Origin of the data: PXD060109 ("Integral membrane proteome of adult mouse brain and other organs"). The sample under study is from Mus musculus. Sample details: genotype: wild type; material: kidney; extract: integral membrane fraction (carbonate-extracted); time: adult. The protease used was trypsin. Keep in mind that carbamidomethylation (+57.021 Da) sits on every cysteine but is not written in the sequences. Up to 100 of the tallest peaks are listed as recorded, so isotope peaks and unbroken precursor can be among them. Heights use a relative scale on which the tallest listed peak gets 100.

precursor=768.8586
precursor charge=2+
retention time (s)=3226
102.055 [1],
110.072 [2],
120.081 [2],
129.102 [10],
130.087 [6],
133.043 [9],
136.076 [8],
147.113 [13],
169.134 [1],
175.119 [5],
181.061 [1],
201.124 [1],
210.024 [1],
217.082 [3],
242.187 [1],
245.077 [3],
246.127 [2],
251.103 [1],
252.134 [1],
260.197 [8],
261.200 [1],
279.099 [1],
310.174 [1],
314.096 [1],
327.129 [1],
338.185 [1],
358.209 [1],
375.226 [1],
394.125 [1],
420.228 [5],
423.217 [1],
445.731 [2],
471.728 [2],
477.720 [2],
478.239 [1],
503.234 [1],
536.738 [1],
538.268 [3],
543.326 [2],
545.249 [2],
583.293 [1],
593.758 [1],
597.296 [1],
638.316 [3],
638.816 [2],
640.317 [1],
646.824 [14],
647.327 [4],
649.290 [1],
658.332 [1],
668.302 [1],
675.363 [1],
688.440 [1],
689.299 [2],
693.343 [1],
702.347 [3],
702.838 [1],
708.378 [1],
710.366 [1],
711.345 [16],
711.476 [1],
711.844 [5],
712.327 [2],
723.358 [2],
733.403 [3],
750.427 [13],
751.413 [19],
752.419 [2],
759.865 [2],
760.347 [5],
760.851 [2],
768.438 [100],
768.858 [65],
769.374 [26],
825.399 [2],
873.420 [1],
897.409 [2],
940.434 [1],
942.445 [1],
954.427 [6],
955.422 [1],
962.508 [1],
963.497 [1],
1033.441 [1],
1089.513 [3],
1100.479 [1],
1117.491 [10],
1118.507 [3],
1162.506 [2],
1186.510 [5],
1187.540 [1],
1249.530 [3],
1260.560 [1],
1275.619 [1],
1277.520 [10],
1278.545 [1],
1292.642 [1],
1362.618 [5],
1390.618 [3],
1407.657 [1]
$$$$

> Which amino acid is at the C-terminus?
That is lysine (K).

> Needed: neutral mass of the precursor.
1535.703 Da, where the mass equals 2 times (m/z − 1.00728).

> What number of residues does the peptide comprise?
Its length is 13 residues.

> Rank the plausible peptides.
DEPVRDANGYCIK
Est. probability: 0.99

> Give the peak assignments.
147.113 is y1+ | 260.197 is y2+ | 420.228 is y3+ | 583.293 is y4+ | 640.317 is y5+ | 825.399 is y7+ | 1292.642 is y11+ | 646.824 is y11++ | 711.345 is y12++ | 245.077 is b2+ | 597.296 is b5+ | 712.327 is b6+ | 897.409 is b8+ | 954.427 is b9+ | 477.720 is b9++ | 1117.491 is b10+ | 1277.520 is b11+ | 1390.618 is b12+ | 129.102 is y1-H2O+ | 130.087 is y1-NH3+ | 242.187 is y2-H2O+ | 1275.619 is y11-NH3+ | 638.316 is y11-NH3++ | 702.347 is y12-H2O++ | 702.838 is y12-NH3++ | 217.082 is a2+ | 1249.530 is a11+ | 1362.618 is a12+ | 760.347 is p-NH3++ | 768.858 is p++ | 102.055 is Imm-E | 133.043 is Imm-C(cam) | 136.076 is Imm-Y | 261.200 is y2+ 13C | 638.816 is y11-NH3++ 13C | 647.327 is y11++ 13C | 711.844 is y12++ 13C | 760.851 is p-NH3++ 13C | 955.422 is b9+ 13C

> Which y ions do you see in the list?
y1, y2, y3, y4, y5, y7, y11 and y12.

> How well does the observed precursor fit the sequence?
By calculation the m/z is 768.8592, which means an error of -0.8 ppm.

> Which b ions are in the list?
b2, b5, b6, b8, b9, b10, b11 and b12.

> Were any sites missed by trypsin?
Missed cleavage count: 1; located after R5.